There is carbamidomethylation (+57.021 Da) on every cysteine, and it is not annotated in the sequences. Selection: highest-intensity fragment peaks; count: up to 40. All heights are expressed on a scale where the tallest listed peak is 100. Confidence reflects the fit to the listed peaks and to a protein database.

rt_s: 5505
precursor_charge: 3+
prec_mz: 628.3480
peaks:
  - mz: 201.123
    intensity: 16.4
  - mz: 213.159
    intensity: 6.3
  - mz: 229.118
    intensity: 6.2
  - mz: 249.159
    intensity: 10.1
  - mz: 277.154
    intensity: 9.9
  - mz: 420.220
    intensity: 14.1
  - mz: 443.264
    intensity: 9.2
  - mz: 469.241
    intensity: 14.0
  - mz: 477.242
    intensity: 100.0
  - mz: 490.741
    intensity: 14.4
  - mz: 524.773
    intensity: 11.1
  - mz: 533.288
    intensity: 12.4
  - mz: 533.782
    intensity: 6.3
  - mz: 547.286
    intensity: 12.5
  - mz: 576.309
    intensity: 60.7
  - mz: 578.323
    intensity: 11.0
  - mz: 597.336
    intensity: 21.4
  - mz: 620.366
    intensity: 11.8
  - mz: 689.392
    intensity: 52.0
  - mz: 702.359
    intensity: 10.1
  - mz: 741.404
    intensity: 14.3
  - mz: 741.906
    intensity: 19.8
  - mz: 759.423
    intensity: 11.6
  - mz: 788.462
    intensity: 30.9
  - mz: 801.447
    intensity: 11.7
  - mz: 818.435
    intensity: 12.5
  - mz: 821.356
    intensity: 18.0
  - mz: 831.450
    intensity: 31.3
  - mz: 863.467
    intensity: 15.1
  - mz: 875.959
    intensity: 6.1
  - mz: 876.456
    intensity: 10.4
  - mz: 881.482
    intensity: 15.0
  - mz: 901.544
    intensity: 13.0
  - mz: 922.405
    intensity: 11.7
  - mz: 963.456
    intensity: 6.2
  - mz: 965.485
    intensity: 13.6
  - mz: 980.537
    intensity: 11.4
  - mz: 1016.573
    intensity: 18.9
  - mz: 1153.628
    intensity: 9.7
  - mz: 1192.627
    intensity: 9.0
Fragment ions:
int DI-CO 201.123
int IV 213.159
int DI 229.118
y4 420.220
y5 477.242
y6 576.309
y7 689.392
y8 788.462
y9 901.544
y10 1016.573
y11 1153.628
Hits:
  [Carbamyl]-MDKAKIHDIVLVGGSTR: 0.99
Mods: carbamylation on the N-terminus
Theoretical neutral mass: 1882.0095 Da
Mass error: +6.7 ppm
Share of listed intensity explained: 47%
Bond coverage: 8 of 16
From protein: Heat shock 70 kDa protein 1-like (HSPA1L, P34931)
Protein positions: 328-344

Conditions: The sample derives from Homo sapiens. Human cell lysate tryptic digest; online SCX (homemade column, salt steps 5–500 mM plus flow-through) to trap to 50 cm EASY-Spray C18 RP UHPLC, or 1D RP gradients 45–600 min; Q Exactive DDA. Experimental condition: material: cell lysate tryptic digest; method: 1D RP UHPLC-MS/MS, 180 min gradient. The peptides result from digestion with trypsin. Ion dissociation was performed by HCD.